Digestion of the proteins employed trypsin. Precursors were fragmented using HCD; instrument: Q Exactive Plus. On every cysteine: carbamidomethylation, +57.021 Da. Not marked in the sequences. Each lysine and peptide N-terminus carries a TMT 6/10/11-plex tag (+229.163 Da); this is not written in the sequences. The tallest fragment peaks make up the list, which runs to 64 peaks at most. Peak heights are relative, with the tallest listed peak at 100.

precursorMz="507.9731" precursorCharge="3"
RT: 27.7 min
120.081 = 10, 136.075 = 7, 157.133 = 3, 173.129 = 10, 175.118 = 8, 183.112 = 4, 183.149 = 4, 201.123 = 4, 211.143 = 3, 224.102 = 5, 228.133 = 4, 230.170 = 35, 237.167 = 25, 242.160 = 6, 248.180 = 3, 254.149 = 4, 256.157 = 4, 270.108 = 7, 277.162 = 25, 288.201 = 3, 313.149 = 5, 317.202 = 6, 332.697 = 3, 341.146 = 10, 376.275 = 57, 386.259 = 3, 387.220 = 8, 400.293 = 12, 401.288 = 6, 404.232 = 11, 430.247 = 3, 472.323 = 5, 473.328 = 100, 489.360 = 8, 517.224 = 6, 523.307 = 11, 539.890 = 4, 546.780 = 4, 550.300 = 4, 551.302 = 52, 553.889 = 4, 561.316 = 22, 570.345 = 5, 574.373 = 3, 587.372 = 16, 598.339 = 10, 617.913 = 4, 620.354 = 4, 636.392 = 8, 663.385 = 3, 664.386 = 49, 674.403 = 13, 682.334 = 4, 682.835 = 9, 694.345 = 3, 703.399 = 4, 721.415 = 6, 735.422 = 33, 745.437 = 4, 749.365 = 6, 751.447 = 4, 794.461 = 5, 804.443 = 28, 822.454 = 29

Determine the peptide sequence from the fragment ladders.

Precursor record: m/z 507.9731 | charge 3+ | neutral mass 1520.897 Da.

The y series goes from the C-terminus, and its starting value is water plus a proton (19.018):
y1 376.275: +357.257 = K(+229.16)
y2 473.328: +97.053 = P
y3 587.372: +114.044 = N
Gap between the last y ion and the whole peptide (MH+): 934.53 = an unassigned stretch

b fragments, read from the N-terminus, starting with one proton (1.007):
b1 317.202: +316.195 = S with the terminal +229.16
b2 404.232: +87.030 = S
b3 551.302: +147.070 = F
b4 664.386: +113.084 = L/I
b5 735.422: +71.036 = A
b6 822.454: +87.032 = S

The complement of y 587.372 lies 113.09 from b 822.454: L/I

With a calculated mass of 1520.897 Da, SSFLASLNPK is the matched peptide. The masses do not tell L from I, so that choice is not read from the ladders.

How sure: secure, 99%
Peak labels:
- y1+, 376.275
- y2+, 473.328
- y2++, 237.167
- y3+, 587.372
- b1+, 317.202
- b2+, 404.232
- b3+, 551.302
- b4+, 664.386
- b5+, 735.422
- b6+, 822.454
- y3-NH3+, 570.345
- b6-H2O+, 804.443
- a3+, 523.307
- a4+, 636.392
- a6+, 794.461
- internal-SL-CO, 173.129
- internal-SL-H2O, 183.112
- internal-SL, 201.123
- internal-LN, 228.133
- imm(F), 120.081
- tag ion, 230.170